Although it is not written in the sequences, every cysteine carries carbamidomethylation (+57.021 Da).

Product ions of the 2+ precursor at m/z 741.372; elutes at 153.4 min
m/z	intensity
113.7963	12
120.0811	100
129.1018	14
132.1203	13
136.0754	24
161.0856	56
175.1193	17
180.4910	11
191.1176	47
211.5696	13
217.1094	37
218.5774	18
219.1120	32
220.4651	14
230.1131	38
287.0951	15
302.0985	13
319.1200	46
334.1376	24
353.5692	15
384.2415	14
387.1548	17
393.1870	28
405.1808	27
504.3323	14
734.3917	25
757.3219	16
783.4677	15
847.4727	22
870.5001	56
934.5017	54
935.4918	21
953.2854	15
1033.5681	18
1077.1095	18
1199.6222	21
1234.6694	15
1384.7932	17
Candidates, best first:
  FADDVSLDIIAM(+15.99)R (prob. 99%)
PTMs: oxidation on M12
Bond coverage: 8 of 12
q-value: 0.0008
Neutral mass: 1480.729 Da
Residues whose order the peaks leave open: F1-A2, D8-I10, A11-M12
Ions assigned: y1 at 175.12, y3 at 393.19, y6 at 734.39, y7 at 847.47, y8 at 934.50, y9 at 1033.57, b2 at 219.11, b3 at 334.14, y7-CH4SO at 783.47, y8-CH4SO at 870.50, y11-CH4SO at 1199.62, a2 at 191.12, internal ADD at 302.10, imm F at 120.08

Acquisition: Origin (species): Physcomitrium patens. The peptides result from digestion with trypsin. The spectra come from Q Exactive, and fragmentation was by HCD.